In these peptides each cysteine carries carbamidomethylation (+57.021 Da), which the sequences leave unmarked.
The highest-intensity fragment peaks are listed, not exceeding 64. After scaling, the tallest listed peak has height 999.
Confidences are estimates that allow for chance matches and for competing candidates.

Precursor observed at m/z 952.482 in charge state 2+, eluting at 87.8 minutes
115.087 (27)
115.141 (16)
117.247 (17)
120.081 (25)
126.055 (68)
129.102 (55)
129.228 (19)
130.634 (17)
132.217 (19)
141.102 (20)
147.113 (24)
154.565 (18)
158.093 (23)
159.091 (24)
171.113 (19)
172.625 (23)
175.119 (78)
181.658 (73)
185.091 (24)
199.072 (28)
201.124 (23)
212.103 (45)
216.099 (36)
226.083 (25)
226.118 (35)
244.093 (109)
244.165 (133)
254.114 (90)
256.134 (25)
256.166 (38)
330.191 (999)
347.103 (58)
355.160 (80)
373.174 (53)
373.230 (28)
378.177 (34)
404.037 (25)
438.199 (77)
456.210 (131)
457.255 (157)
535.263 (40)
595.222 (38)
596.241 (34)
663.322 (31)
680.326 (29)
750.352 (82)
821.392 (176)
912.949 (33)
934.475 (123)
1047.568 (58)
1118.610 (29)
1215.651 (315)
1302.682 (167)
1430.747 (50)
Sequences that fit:
1) [+42.0106]-TQTTQSPALIASQSSWR [very high]
Calculated mass: 1902.9436 Da; Share of listed intensity explained: 39%; Bonds covered: 12 of 16; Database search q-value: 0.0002; Taxon: Mycobacterium tuberculosis; Observed mass: 1902.949 Da; Stretches of unproven order: T1-T3, S14-W16
Marked peaks: y1-NH3 at 158.093; Imm-W at 159.091; y1 at 175.119; b2-H2O at 254.114; b3-H2O at 355.160; b3 at 373.174; b4-H2O at 456.210; y4 at 535.263; y5 at 663.322; y6 at 750.352; y7 at 821.392; y8 at 934.475; y9 at 1047.568; y10 at 1118.610; y11 at 1215.651; y12 at 1302.682; y13 at 1430.747

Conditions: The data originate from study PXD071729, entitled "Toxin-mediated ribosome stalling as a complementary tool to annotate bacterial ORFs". In terms of species, the sample is from Mycobacterium tuberculosis H37Rv. Proteins were digested with trypsin. Mass spectrometer: Orbitrap Eclipse.